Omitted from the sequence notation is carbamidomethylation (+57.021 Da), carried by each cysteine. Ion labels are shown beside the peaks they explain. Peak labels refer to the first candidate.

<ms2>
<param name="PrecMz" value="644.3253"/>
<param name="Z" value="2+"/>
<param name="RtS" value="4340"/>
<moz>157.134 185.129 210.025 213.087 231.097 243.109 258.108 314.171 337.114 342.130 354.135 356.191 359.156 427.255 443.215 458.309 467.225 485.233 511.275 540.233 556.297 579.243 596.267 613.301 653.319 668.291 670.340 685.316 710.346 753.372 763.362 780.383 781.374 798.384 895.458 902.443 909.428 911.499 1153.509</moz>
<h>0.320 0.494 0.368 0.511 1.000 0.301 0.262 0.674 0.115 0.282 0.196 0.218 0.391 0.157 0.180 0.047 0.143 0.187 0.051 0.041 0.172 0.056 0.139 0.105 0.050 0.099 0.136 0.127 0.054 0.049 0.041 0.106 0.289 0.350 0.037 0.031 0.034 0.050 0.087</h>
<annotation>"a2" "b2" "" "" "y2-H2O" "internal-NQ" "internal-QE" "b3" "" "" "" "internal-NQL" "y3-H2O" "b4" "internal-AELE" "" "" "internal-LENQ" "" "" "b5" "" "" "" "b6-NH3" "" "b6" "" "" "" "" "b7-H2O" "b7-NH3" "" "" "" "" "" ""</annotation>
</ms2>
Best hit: IAELENQLQET
Estimated probability: 0.99
Chemical formula: C54H90N14O22
Calculated mass: 1286.6354 Da
Matched intensity: 62%
Bonds covered: 5 of 10
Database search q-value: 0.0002
Source protein: Leucine-rich repeat-containing protein DDB_G0290503 isoform X1 (LOC106569441, A0ABM3CUI0)
Order not shown by the fragments: I1-A2, Q7-T11

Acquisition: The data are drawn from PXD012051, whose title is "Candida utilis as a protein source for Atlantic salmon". Sample organism: Salmo salar. Sample details: material: blood plasma. Cleavage enzyme: trypsin. Instrument = Q Exactive.